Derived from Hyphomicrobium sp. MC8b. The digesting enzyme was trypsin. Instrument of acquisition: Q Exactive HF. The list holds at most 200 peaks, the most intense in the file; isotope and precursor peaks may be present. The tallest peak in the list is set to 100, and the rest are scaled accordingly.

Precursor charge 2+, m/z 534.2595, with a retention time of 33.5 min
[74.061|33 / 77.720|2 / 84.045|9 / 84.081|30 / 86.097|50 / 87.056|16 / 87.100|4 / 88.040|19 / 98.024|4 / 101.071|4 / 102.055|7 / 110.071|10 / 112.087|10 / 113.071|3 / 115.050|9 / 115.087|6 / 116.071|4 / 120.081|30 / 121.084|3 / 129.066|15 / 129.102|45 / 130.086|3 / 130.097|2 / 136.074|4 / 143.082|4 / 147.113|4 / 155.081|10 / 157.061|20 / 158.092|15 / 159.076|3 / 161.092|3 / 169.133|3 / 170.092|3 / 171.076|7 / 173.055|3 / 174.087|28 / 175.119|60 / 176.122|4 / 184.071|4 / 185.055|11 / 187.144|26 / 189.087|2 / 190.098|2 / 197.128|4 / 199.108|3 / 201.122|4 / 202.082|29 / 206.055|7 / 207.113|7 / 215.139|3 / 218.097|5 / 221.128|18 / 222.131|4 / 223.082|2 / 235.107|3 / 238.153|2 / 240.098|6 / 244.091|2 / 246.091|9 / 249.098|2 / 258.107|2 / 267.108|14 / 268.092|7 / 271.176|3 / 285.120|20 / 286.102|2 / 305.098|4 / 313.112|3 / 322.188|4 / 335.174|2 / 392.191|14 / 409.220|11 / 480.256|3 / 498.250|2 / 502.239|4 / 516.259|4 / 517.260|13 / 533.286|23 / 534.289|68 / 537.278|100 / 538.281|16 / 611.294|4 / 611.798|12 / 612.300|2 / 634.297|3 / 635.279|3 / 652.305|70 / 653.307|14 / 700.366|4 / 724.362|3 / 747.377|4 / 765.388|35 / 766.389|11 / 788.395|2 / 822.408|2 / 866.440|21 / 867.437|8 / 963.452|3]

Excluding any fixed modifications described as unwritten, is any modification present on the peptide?
No.

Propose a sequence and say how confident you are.
NSTLDGASFR 0.99

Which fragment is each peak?
537.278 = y5, 652.305 = y6, 175.119 = y1, 86.097 = imm. L/I, 765.388 = y7, 74.061 = imm. T, 120.081 = imm. F, 202.082 = b2, 174.087 = a2, 187.144 = internal TL-CO, 866.440 = y8, 285.120 = b3-H2O, 88.040 = imm. D, 538.281 = y5 iso1, 87.056 = a1, 158.092 = y1-NH3, 129.066 = internal GA, 653.307 = y6 iso1, 392.191 = y3-NH3, 185.055 = b2-NH3, 409.220 = y3, 766.389 = y7 iso1, 112.087 = imm. R-NH3, 867.437 = y8 iso1, 171.076 = internal ST-H2O, 207.113 = internal SF-CO, 184.071 = b2-H2O, 101.071 = internal GA-CO, 322.188 = y2, 176.122 = y1 iso1, 87.100 = imm. L/I iso1, 747.377 = y7-H2O, 197.128 = internal TL-H2O, 480.256 = y4, 215.139 = internal TL, 121.084 = imm. F iso1, 635.279 = y6-NH3, 235.107 = internal SF, 159.076 = internal AS, 173.055 = internal DG, 634.297 = y6-H2O, 161.092 = internal ST-CO, 189.087 = internal ST, 286.102 = b3-NH3, 244.091 = internal DGA

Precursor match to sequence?
The mass error is +0.1 ppm, as the calculated m/z is 534.2594.